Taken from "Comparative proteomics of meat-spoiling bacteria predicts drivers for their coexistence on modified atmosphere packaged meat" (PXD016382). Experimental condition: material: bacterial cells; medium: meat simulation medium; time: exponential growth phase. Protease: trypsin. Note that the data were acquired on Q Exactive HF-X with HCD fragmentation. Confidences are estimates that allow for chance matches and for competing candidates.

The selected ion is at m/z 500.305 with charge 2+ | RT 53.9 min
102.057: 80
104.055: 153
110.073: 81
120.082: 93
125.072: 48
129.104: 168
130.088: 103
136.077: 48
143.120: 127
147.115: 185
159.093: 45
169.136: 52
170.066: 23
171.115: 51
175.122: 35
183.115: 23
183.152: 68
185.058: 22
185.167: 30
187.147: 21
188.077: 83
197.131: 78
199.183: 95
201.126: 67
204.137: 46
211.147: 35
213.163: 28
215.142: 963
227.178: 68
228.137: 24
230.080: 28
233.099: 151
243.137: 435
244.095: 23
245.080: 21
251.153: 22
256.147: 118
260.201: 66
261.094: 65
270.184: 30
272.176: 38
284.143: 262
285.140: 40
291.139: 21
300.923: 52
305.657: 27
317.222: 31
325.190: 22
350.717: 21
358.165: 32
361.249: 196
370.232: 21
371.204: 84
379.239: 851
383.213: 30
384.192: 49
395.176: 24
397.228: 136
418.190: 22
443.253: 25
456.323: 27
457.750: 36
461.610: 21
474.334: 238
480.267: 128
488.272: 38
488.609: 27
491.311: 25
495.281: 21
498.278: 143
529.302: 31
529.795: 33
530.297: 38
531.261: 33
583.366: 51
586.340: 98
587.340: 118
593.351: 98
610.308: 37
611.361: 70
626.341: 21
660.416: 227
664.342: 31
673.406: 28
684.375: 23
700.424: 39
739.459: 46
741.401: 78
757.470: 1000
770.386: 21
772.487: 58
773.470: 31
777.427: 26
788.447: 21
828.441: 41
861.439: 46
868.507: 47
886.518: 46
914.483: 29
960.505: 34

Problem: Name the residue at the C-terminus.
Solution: K (lysine).

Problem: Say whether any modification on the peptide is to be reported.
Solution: No reportable modification.

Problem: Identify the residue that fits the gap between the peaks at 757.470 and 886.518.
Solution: Difference 129.048, in line with glutamate (E) (residue mass 129.043).

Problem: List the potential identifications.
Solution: IEPWLTLK (0.99)

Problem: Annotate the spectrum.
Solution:
147.115	y1
260.201	y2
361.249	y3
474.334	y4
660.416	y5
757.470	y6
379.239	y6^2
886.518	y7
243.137	b2
129.104	y1-H2O
130.088	y1-NH3
456.323	y4-H2O
739.459	y6-H2O
370.232	y6-H2O^2
868.507	y7-H2O
215.142	a2
256.147	int(PW-CO)
284.143	int(PW)
397.228	int(PWL)
498.278	int(PWLT)
611.361	int(PWLTL)
102.057	Imm-E
159.093	Imm-W

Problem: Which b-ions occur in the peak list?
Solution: b2.

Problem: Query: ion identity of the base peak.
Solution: That's y6 at m/z 757.470, in other words the last 6 residues (PWLTLK), charge 1+.